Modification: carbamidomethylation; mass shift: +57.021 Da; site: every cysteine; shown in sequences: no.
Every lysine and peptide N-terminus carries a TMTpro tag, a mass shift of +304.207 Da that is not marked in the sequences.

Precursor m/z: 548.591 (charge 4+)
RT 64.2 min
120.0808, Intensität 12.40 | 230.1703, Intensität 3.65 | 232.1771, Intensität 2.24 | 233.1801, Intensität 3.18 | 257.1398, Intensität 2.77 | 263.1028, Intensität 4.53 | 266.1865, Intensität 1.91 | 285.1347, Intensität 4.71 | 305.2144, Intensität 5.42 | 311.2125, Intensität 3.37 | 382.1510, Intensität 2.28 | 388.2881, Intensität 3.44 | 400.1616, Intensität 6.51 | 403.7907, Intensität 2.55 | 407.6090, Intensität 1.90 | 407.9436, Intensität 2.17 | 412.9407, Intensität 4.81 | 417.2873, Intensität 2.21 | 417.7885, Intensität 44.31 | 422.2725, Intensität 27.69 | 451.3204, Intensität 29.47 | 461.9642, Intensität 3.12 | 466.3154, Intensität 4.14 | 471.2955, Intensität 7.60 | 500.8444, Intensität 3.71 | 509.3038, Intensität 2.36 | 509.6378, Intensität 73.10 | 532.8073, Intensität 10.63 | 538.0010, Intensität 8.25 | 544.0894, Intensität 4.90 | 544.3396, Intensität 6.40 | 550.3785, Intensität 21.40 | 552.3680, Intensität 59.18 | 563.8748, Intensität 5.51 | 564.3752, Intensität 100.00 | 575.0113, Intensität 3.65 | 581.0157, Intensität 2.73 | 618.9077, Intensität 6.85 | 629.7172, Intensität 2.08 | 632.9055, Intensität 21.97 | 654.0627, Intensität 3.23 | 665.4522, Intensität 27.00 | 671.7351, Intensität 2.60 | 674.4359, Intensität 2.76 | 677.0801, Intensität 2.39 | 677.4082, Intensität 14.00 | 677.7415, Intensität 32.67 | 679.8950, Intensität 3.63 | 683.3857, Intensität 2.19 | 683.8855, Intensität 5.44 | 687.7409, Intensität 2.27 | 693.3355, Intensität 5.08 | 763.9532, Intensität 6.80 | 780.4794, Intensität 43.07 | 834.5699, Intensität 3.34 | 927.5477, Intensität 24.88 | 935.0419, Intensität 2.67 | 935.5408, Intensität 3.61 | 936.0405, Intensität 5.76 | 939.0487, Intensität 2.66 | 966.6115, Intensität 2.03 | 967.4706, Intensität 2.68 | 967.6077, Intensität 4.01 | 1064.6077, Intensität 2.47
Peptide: PKPPVHFDITK
P(correct): 99%
Molecular formula: C85[13C]21H170N18[15N]6O24; Theoretical neutral mass: 2190.3346 Da; Share of listed intensity explained: 74%; Backbone bonds with an ion: 8 of 10; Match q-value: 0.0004; Neutral mass: 2190.335 Da
Ions assigned: [(564.3752, "b5²⁺"), (509.6378, "b8³⁺"), (552.3680, "y2"), (417.7885, "b2²⁺"), (780.4794, "y4"), (451.3204, "y1"), (422.2725, "b6³⁺"), (665.4522, "y3"), (927.5477, "y5"), (632.9055, "b6²⁺"), (120.0808, "Imm-F"), (532.8073, "y6²⁺"), (471.2955, "b7³⁺"), (763.9532, "b8²⁺"), (400.1616, "int HFD"), (544.3396, "prec-NH3⁴⁺"), (305.2144, "tag ion"), (693.3355, "int PPVHFD"), (544.0894, "prec-H2O⁴⁺"), (285.1347, "int HF"), (263.1028, "int FD"), (466.3154, "b3²⁺"), (834.5699, "b2"), (257.1398, "int HF-CO"), (581.0157, "b10³⁺"), (1064.6077, "y6")]

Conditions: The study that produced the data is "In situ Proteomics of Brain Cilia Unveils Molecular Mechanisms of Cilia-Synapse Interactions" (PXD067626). Sample species: Mus musculus. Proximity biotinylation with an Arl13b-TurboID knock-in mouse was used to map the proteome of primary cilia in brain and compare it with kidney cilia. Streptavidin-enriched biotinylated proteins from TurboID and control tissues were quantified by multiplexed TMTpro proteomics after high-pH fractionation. Sample conditions: extract: streptavidin-enriched biotinylated proteins; fraction: fraction 11. Cleavage enzyme: trypsin. Fragmented using HCD.